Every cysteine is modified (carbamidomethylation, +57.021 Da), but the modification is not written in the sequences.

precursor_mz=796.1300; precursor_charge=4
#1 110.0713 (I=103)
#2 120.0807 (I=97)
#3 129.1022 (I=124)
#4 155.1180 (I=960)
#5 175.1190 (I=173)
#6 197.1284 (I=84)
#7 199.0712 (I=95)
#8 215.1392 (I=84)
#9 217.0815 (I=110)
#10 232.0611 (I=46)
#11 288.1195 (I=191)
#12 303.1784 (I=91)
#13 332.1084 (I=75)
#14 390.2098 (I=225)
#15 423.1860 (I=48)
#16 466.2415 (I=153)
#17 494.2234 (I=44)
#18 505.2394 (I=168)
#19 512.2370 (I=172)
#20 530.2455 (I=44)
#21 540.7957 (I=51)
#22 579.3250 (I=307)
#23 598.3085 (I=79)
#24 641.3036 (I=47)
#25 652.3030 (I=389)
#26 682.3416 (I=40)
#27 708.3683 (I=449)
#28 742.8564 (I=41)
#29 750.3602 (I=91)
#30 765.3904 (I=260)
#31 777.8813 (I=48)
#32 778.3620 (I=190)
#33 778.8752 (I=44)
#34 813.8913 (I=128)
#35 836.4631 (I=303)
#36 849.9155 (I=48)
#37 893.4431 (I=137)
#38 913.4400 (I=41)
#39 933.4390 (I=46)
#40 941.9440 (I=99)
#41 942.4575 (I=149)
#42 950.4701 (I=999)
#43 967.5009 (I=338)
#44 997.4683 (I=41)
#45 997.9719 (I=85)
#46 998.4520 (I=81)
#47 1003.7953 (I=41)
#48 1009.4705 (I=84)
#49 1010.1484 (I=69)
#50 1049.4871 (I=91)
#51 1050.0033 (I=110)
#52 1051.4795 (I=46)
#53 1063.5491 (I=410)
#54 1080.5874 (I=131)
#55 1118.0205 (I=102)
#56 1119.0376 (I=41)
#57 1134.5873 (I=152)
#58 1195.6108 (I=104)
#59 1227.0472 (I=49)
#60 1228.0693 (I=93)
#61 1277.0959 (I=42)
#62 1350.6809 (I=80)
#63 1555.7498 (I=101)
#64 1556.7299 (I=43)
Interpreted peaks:
175.12  y1
303.18  y2
466.24  y3
579.33  y4
708.37  y5
836.46  y6
967.50  y7
1080.59  y8
540.80  y8^2
1195.61  y9
598.31  y9^2
913.44  y17^2
941.94  y18^2
1049.49  y20^2
1118.02  y21^2
1227.05  y23^2
1009.47  y28^3
742.86  b14^2
778.36  b15^2
813.89  b16^2
950.47  y7-NH3
1063.55  y8-NH3
933.44  y18-NH3^2
997.47  y19-NH3^2
641.30  b11-H2O^2
197.13  internal LT-H2O
199.07  internal SE-H2O
215.14  internal LT
217.08  internal SE
332.11  internal SED
110.07  immonium H
997.97  y19-NH3^2 13C
Call: [Acetyl]-LLTEMVMSHSQGGAAAGSSEDLMKELYQR (0.99)
Formula: C133H217N37O47S3 | Calculated mass: 3180.4890 Da | Intensity explained: 55% | Backbone bonds with an ion: 18 of 28

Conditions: Organism(s): Homo sapiens. The proteins underwent trypsin digestion. Method used for fragmentation: HCD.